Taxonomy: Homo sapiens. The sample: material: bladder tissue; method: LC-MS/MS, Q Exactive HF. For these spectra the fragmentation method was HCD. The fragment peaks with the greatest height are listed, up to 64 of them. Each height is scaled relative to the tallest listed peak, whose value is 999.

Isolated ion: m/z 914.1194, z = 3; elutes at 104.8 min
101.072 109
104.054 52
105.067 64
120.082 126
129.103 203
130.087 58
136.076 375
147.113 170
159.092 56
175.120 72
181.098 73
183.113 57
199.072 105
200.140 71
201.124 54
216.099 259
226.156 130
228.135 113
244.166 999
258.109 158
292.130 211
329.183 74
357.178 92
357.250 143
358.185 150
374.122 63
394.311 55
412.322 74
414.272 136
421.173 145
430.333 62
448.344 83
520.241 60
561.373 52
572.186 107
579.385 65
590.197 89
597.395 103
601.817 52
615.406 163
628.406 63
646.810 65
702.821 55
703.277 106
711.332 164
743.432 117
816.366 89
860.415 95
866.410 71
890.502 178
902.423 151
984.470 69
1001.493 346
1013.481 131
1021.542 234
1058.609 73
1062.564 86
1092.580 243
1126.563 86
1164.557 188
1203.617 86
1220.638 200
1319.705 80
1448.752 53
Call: SQLDKNSEVYQEVQAMFDTLGIPK
Confidence: 0.99
Alternatives: nothing close
Modified residues: none
Elemental formula: C120H190N30O41S
Backbone bonds with an ion: 17 of 23
Taxon: Homo sapiens
Neutral mass: 2739.336 Da
Stretches of unproven order: S1-Q2, D4-E8, T19-L20
Peak identities: 101.072: imm. Q, 104.054: imm. M, 120.082: imm. F, 129.103: y1-H2O+, 130.087: y1-NH3+, 136.076: imm. Y, 147.113: y1+, 199.072: b2-NH3+, 200.140: internal VQ-CO, 216.099: b2+, 226.156: y2-H2O+, 228.135: internal VQ, 244.166: y2+, 258.109: internal QE, 292.130: internal YQ, 329.183: b3+, 357.178: internal QLD, 357.250: y3+, 414.272: y4+, 421.173: internal YQE, 520.241: internal EVYQ, 601.817: y11-H2O++, 628.406: y6+, 646.810: b11++, 702.821: b12-NH3++, 711.332: b12++, 743.432: y7+, 860.415: b15++, 890.502: y8+, 902.423: b8+, 984.470: b9-NH3+, 1001.493: b9+, 1021.542: y9+, 1092.580: y10+, 1164.557: b10+, 1203.617: y11-NH3+, 1220.638: y11+, 1319.705: y12+, 1448.752: y13+